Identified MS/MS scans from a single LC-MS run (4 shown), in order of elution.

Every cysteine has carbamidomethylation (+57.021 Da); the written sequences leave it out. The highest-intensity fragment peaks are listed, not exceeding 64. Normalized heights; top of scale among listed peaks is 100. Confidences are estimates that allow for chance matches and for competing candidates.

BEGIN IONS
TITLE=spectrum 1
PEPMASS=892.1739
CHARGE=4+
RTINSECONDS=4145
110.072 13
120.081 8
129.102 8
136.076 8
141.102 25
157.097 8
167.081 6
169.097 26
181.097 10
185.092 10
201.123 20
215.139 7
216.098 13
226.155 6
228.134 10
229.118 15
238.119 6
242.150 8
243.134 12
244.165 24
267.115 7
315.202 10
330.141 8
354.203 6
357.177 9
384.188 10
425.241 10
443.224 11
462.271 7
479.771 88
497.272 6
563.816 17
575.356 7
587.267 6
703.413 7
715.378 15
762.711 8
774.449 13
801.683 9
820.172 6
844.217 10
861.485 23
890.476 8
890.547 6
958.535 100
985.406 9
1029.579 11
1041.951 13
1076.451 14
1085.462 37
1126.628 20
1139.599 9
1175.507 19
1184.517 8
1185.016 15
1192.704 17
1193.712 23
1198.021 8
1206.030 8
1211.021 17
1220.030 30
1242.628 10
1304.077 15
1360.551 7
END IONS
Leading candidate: VEDATEREEEGDEGGQTHLSPTAPAPSAQLFAPK via the M+1 peak - good
Mods: none
Bonds covered: 16 of 33
Protein: Myotubularin-related protein 5 (SBF1, O95248)
Location: 99-132
Peaks accounted for:
imm. H: 110.072
imm. F: 120.081
y1-H2O: 129.102
int AP-CO: 141.102
int SP-CO: 157.097
int SP-H2O: 167.081
int AP: 169.097
int SP: 185.092
a2: 201.123
y2-H2O: 226.155
b2: 229.118
int QL: 242.150
y2: 244.165
y3: 315.202
int SPTA: 357.177
int PSAQ: 384.188
y4: 462.271
y9^2: 479.771
int PSAQL: 497.272
y11^2: 563.816
y5: 575.356
y6: 703.413
y7: 774.449
y8: 861.485
y9: 958.535
b18^2: 985.406
y10: 1029.579
b19^2: 1041.951
b20-H2O^2: 1076.451
b20^2: 1085.462
y11: 1126.628
b22-H2O^2: 1175.507
b22^2: 1184.517
b22^2 M+1: 1185.016
b23-H2O^2: 1211.021
b23^2: 1220.030
b25^2: 1304.077
b12: 1360.551

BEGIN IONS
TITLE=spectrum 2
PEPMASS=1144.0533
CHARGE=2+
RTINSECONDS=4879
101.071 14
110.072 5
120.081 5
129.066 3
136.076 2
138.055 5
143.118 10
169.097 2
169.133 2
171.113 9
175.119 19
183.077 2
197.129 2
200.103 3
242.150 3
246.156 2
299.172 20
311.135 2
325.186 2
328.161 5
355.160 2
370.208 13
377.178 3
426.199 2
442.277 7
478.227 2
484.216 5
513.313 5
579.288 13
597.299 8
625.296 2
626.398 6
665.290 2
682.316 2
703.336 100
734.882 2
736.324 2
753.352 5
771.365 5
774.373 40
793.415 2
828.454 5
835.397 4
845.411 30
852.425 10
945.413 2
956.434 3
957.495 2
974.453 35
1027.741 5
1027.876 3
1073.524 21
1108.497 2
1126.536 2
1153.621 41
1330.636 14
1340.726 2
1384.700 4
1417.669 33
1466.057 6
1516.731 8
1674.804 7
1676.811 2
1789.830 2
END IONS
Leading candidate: GLQAQDGTVSWAVEAAPQTSDR - firm
Mods: none
Bonds covered: 16 of 21
Protein: NAC-alpha domain-containing protein 1 (NACAD, O15069)
Location: 433-454
Peaks accounted for:
imm. Q: 101.071
a2: 143.118
int AP: 169.097
b2: 171.113
y1: 175.119
int QA: 200.103
int LQ: 242.150
b3: 299.172
int QAQ: 328.161
b4: 370.208
y3: 377.178
y4: 478.227
y6: 703.336
b8-H2O: 753.352
b8: 771.365
y7: 774.373
y8: 845.411
b9-H2O: 852.425
y9-H2O: 956.434
y9: 974.453
y10: 1073.524
y12: 1330.636
y13: 1417.669
y14: 1516.731
y16: 1674.804
y17: 1789.830

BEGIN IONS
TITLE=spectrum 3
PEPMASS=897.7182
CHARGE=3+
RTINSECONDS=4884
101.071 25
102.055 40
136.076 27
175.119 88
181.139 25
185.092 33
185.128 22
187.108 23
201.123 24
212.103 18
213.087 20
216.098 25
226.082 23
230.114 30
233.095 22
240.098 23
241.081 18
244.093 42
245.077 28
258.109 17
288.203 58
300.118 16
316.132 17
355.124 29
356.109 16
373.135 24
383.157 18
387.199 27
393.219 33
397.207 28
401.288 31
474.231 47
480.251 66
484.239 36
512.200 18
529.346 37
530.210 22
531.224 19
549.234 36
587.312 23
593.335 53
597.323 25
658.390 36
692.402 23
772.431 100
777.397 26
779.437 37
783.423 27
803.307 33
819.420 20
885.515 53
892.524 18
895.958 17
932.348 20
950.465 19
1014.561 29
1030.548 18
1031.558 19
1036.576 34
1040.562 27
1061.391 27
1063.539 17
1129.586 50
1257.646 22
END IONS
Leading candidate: DPSTESGEEEN(deam)EEQDELNEQILR - good
Mods: deamidation on N11
Bonds covered: 16 of 22
Protein: Retrotransposon-like protein 1 (RTL1, A6NKG5)
Location: 1025-1047
Peaks accounted for:
imm. Q: 101.071
imm. E: 102.055
y1: 175.119
a2: 185.092
b2: 213.087
y2: 288.203
b3: 300.118
int EQD-H2O: 355.124
int EQD: 373.135
b4-H2O: 383.157
y3: 401.288
b5-H2O: 512.200
y4: 529.346
b5: 530.210
y5: 658.390
y6: 772.431
b8: 803.307
y7: 885.515
b9: 932.348
y8: 1014.561
b10: 1061.391
y9: 1129.586
y10: 1257.646

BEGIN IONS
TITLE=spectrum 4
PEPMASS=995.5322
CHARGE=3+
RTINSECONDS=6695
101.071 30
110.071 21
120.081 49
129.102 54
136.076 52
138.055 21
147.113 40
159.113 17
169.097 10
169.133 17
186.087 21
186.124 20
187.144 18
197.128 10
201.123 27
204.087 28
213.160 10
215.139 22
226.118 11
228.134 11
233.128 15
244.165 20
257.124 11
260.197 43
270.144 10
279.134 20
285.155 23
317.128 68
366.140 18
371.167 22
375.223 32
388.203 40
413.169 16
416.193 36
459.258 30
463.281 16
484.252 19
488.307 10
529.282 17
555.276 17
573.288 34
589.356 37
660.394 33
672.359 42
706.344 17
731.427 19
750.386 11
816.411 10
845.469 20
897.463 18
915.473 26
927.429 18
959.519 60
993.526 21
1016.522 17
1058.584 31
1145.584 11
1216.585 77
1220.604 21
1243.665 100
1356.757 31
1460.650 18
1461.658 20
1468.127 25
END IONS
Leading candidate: KEESVVGSVTQLNQQIGQVNNAATLDLK via the M+1 peak - good
Mods: none
Bonds covered: 18 of 27
Protein: Glutamine and serine-rich protein 1 (QSER1, Q2KHR3)
Location: 631-658
Peaks accounted for:
imm. Q: 101.071
y1-H2O: 129.102
y1: 147.113
int NAA: 257.124
y2: 260.197
int GQV: 285.155
int NQQ: 371.167
y3: 375.223
int QLNQ: 484.252
y4: 488.307
b5-H2O: 555.276
b5: 573.288
y5: 589.356
y6: 660.394
b6: 672.359
y7: 731.427
b14^2: 750.386
b8: 816.411
y8: 845.469
b9-H2O: 897.463
b9: 915.473
y9: 959.519
b10: 1016.522
y10: 1058.584
y12: 1243.665
y13: 1356.757

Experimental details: Sample: Homo sapiens. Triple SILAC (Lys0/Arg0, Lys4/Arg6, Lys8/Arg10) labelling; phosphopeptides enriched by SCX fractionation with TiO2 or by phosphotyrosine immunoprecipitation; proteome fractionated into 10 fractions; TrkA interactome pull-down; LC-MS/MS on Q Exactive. Sample conditions: strain: SH-SY5Y; material: cells; genotype: tetracycline-inducible TrkA expression, induced; treatment: NGF, unstimulated control (SILAC mix); method: Q Exactive, triple SILAC labelling; extract: whole proteome, fractionated; silac time points: 0, 24, 48 h; fraction: F1. Digestion was done with trypsin. Peptide fragmentation: HCD.